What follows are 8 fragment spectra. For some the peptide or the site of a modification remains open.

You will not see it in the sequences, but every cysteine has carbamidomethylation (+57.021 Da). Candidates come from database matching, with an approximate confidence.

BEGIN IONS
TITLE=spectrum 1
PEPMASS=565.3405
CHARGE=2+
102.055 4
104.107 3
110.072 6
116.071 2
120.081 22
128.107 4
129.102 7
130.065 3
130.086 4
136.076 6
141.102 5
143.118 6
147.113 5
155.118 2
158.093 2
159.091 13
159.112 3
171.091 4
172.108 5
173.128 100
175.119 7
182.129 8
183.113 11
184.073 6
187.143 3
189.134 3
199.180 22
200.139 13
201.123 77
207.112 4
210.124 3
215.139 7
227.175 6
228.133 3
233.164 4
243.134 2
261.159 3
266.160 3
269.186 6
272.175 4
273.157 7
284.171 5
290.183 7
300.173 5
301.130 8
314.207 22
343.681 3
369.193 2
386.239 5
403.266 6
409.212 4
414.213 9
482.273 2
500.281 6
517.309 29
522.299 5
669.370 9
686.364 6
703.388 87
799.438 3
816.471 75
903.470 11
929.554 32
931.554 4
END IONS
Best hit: SLIIWNLTR[Methyl] (confidence 85%)
Calculated mass: 1128.6655 Da
Peak annotations:
a2	173.128
y5	703.388
b2	201.123
y6	816.471
y7	929.554
y4	517.309
b3	314.207
internal LI-28	199.180
internal NL-28	200.139
W immonium	159.091
b2-18	183.113
internal IWN	414.213
internal WN	301.130
internal LT	215.139
y2	290.183
y2-17	273.157
internal LI	227.175
y4-17	500.281
y3	403.266
y5-17	686.364
internal IW	300.173
y1-17	172.108
y3-17	386.239
y2-18	272.175
internal NL	228.133
y6-17	799.438
y5-17^2	343.681
internal LT-28	187.143
y1	189.134

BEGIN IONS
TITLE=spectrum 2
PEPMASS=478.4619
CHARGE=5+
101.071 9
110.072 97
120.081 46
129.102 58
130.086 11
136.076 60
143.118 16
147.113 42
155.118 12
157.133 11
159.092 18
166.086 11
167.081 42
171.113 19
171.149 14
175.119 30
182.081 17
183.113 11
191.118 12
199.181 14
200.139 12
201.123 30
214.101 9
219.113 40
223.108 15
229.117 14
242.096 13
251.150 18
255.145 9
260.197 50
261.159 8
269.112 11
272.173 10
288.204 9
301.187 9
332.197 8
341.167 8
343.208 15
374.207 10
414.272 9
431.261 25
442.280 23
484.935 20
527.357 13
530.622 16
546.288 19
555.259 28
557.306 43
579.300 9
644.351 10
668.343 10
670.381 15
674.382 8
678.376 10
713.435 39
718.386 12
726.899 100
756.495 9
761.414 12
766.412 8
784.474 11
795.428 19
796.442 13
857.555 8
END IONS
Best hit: QMVVDILHPNRPNISKDE[Methyl]LR (confidence 85%)
Calculated mass: 2387.2743 Da
Peak annotations:
y12^2	726.899
H immonium	110.072
y1	175.119
b5-18	555.259
y3	431.261
y12^3	484.935
y13^2	795.428
y4	546.288
y13^3	530.622
b2-18	242.096
y6	761.414
y12-17^2	718.386
b6-18	668.343
y16^3	644.351
y11^2	678.376
internal PNRPN	579.300
y2	288.204
a1	101.071
b3-18	341.167
y5	674.382

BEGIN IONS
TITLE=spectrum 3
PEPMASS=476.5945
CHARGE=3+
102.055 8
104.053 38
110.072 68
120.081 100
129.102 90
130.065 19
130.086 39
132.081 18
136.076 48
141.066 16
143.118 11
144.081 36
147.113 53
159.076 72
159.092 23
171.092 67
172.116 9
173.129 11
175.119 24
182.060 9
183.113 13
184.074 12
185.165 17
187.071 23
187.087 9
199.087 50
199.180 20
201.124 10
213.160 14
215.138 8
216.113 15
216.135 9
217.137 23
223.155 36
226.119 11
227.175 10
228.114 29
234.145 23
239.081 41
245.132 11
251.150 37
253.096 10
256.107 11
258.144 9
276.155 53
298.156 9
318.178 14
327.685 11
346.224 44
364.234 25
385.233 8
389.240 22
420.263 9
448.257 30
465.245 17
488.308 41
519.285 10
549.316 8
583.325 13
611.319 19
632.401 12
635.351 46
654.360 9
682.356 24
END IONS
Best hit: DAMLLNHALTLSK as its M+1 isotope (confidence 70%); DAMLLN[Deamidated]HALTLSK (confidence 5%)
Either deamidation, or the instrument picked a heavier isotope.
Peak annotations for the first candidate:
y1-18	129.102
a2	159.076
H immonium	110.072
y1	147.113
y1-17	130.086
M immonium	104.053
b2	187.071
y2	234.145
y6	632.401
y2-18	216.135
y7^2	385.233

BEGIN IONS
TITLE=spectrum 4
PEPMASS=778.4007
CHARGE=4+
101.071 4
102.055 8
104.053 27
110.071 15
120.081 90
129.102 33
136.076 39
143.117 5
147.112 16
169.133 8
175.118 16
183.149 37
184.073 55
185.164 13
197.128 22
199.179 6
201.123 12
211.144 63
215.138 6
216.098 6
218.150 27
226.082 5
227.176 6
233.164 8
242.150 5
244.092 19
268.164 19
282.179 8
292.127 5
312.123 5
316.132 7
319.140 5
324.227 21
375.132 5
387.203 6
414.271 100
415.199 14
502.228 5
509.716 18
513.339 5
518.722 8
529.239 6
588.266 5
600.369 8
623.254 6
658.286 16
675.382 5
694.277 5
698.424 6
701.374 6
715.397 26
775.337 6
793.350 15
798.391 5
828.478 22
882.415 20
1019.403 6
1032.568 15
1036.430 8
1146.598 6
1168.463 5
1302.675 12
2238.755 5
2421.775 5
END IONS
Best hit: QYSPM[Oxidation]AVNEMVPLIFAGVNGFLDSVPVAK as its M+1 isotope (confidence 95%)
Calculated mass: 3108.5664 Da
Peak annotations:
y4	414.271
F immonium	120.081
internal PL	211.144
Y immonium	136.076
internal PL-28	183.149
y1-18	129.102
y2	218.150
M immonium	104.053
y7	715.397
internal VP	197.128
y8	828.478
internal PLI	324.227
internal NE	244.092
internal PVA	268.164
y1	147.112
internal PM[Oxidation]AVNE	658.286
b7	793.350
y10	1032.568
internal PM[Oxidation]AV	415.199
y2-17	201.123
internal VP-28	169.133
y6	600.369
b9	1036.430
E immonium	102.055
internal PM[Oxidation]A	316.132
internal NE-28	216.098
internal LI-28	199.179
y11	1146.598
internal LI	227.176
internal PM[Oxidation]AVN	529.239
b7-18	775.337
b5	623.254
b9-17	1019.403
internal NEM	375.132
y5	513.339
internal NGF	319.140
b2	292.127
internal NE-18	226.082
b6	694.277
a1	101.071

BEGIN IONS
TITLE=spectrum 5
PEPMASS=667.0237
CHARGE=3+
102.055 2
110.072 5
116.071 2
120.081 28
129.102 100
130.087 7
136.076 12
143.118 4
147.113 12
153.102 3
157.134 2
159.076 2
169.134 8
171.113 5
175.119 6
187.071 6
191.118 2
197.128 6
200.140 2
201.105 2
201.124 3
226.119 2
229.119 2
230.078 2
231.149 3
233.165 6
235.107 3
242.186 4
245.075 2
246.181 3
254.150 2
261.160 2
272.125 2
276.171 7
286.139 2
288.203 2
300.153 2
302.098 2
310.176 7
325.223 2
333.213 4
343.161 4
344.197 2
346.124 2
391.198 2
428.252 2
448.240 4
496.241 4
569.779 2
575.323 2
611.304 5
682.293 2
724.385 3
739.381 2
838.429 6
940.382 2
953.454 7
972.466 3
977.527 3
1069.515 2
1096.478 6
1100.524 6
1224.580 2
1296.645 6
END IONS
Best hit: FKDALKPVFN[Deamidated]NLYDSVK (confidence 95%)
Calculated mass: 1998.0462 Da
Peak annotations:
y1-18	129.102
F immonium	120.081
y1	147.113
Y immonium	136.076
y1-17	130.087
y8	953.454
b2	276.171
y11	1296.645
y7	838.429
y9	1100.524
y5	611.304
y4	448.240
y3	333.213
internal N[Deamidated]NL	343.161
y6	724.385
y2	246.181
b3	391.198
internal DAL	300.153
b5	575.323
internal KDAL	428.252
internal PVF	344.197
internal KPV	325.223

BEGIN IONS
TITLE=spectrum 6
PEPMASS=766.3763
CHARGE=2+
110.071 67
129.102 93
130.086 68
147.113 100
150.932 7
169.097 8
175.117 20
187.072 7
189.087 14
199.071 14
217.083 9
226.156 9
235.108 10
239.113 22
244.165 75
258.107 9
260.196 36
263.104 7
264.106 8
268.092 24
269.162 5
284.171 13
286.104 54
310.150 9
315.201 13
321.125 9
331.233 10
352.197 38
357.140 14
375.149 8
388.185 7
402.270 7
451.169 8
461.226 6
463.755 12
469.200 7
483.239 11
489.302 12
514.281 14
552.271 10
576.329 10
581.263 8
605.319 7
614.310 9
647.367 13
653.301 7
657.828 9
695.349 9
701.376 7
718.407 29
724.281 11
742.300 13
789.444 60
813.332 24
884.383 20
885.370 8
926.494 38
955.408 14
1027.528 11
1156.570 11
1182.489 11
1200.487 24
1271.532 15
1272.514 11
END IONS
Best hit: DTSAETHAAASSAALK as its M+1 isotope (confidence 99%)
Calculated mass: 1529.7322 Da
Peak annotations:
y1	147.113
y1-18	129.102
y1-17	130.086
H immonium	110.071
y9	789.444
b3-18	286.104
y10	926.494
y2	260.196
y8	718.407
b8	813.332
internal TH	239.113
b9	884.383
b14	1271.532
b10	955.408
b4-18	357.140
y11^2	514.281
b2-18	199.071
a2	189.087
y7	647.367
b7	742.300
y10^2	463.755
y5	489.302
b13-18	1182.489
b7-18	724.281
y3	331.233
y6	576.329
internal THA	310.150
y13^2	614.310
y14^2	657.828
b2	217.083
b4	375.149
b10-18^2	469.200
y13-18^2	605.319
y8-17	701.376
y4	402.270

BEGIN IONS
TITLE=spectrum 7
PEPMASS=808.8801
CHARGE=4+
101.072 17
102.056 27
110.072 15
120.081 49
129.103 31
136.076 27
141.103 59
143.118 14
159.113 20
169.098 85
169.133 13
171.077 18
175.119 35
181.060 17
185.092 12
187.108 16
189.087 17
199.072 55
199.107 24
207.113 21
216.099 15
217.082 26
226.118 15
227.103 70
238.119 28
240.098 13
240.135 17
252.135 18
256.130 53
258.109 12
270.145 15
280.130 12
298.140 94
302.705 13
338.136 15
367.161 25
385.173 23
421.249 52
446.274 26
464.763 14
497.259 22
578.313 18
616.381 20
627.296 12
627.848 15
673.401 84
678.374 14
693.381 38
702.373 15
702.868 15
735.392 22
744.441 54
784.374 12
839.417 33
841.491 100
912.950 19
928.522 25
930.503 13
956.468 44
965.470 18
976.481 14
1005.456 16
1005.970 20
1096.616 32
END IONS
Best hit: GLELHAT[Phospho]GGSASQEQYEPEAPASPAGGISALR as its M+1 isotope (confidence 35%); GLELHATGGS[Phospho]ASQEQYEPEAPASPAGGISALR as its M+1 isotope (confidence 20%); GLELHATGGSAS[Phospho]QEQYEPEAPASPAGGISALR as its M+1 isotope (confidence 20%); GLELHATGGSASQEQY[Phospho]EPEAPASPAGGISALR as its M+1 isotope (confidence 10%)
These differ only in where the modification sits.
Peak annotations for the first candidate:
y9	841.491
internal PEA	298.140
y7	673.401
y8	744.441
internal PAS	256.130
y9^2	421.249
y1	175.119
y12	1096.616
internal PAS-18	238.119
E immonium	102.056
Y immonium	136.076
y4	446.274
y10	928.522
y6	616.381
internal APA	240.135
Q immonium	101.072
H immonium	110.072
internal PAG	226.118
internal GSA	216.099
a2	143.118
b11-98	976.481
y10^2	464.763
internal PEA-18	280.130

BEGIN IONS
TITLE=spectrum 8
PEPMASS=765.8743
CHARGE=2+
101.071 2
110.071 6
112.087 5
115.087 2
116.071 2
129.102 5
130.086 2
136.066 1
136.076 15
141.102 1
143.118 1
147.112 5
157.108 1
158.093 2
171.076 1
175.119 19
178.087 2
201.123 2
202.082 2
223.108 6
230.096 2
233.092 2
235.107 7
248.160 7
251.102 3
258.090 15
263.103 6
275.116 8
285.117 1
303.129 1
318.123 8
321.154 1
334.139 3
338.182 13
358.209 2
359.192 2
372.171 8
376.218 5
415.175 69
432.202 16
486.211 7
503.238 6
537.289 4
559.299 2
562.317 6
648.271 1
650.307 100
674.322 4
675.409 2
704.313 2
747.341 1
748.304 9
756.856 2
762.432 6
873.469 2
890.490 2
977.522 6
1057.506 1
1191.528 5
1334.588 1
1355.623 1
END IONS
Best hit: YSSNTSQSLSVQTK as its M+1 isotope (confidence 90%); YSSN[Deamidated]TSQSLSVQTK (confidence 5%)
Either deamidation, or the instrument picked a heavier isotope.
Calculated mass: 1528.7369 Da
Peak annotations for the first candidate:
Y immonium	136.076
y2	248.160
a2	223.108
y5	562.317
y7	762.432
y9	977.522
y3	376.218
y1	147.112
y1-18	129.102
b2	251.102
y3-17	359.192
precursor-17^2	756.856
b2-18	233.092
y3-18	358.209
y8-17	873.469
y8	890.490
Q immonium	101.071
y1-17	130.086

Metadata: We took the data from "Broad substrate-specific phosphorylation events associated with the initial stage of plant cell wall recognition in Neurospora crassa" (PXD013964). Organism: Neurospora crassa. Digestion: trypsin. The data come from Q Exactive.